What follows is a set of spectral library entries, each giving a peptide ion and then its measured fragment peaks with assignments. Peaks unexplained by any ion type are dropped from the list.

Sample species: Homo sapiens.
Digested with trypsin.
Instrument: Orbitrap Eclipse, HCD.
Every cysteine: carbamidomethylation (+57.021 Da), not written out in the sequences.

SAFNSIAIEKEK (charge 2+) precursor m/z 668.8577
120.081 100 F immonium
129.102 55 y1-H2O
131.082 46 a2
147.112 34 y1
646.366 49 y5
717.414 90 y6
830.498 46 y7
917.522 67 y8
1031.567 47 y9
Match probability: 99%

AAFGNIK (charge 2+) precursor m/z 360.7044
120.080 88 F immonium
129.102 34 y1-H2O
143.082 23 b2
147.113 34 y1
319.138 28 internal FGN
431.261 55 y4
578.330 100 y5
649.366 36 y6
Match probability: 98%